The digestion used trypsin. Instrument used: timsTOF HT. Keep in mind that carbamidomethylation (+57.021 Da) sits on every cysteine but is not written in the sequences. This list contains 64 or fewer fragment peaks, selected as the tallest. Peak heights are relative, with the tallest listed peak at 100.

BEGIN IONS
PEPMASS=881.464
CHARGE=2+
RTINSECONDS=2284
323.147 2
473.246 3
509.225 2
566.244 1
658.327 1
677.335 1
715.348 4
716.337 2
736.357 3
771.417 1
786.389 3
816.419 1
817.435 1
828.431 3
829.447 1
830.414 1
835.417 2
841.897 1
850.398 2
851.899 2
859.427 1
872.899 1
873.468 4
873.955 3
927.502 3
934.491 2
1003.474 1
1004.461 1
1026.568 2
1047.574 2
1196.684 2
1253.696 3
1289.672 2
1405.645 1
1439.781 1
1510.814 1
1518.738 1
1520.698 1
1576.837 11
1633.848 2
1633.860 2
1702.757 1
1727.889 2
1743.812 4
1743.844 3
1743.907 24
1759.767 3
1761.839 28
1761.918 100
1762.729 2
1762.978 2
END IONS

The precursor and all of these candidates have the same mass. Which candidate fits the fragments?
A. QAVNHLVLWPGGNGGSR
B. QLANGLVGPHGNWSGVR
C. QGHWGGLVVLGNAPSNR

(C)

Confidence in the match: 99%
Peak assignments: y4 at 473.246; y6 at 658.327; y7 at 715.348; y8 at 828.431; y9 at 927.502; y10 at 1026.568; y12 at 1196.684; y13 at 1253.696; y14 at 1439.781; y15 at 1576.837; y16 at 1633.860; y16 2+ at 817.435; b3 at 323.147; b4 at 509.225; b5 at 566.244; b7 at 736.357; b8 at 835.417; b9 at 934.491; b10 at 1047.574; b13 at 1289.672; precursor at 1761.918